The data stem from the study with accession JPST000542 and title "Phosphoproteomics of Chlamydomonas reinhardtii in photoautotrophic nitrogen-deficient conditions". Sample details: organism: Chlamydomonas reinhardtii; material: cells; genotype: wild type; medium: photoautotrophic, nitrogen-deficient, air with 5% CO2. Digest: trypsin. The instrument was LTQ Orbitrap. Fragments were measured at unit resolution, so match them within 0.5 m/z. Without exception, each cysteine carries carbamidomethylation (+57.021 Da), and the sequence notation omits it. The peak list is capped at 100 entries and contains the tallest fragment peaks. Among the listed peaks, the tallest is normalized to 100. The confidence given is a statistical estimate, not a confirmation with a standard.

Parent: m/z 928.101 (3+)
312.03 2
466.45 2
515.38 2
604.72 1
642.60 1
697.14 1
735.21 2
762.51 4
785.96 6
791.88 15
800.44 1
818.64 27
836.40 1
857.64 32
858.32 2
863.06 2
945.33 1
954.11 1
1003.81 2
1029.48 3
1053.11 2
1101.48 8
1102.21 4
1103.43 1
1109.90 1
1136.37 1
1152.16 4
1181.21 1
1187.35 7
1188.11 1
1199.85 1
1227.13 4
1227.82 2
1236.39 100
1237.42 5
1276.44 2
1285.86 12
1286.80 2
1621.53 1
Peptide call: LVVPATPVVGDDYLFS(ph)PGVET(ph)PGHR, 65%; alternatively LVVPATPVVGDDY(ph)LFSPGVET(ph)PGHR, 15%; alternatively LVVPAT(ph)PVVGDDYLFSPGVET(ph)PGHR, 5%
Too few site-determining ions to place the modification firmly.
Measured neutral mass: 2781.281 Da
Fragment ions (top candidate):
515.38 → y9++
857.64 → y23+++
1029.48 → y9
1101.48 → y19++
1152.16 → y20++
1236.39 → b23++ or y22++
1285.86 → y23++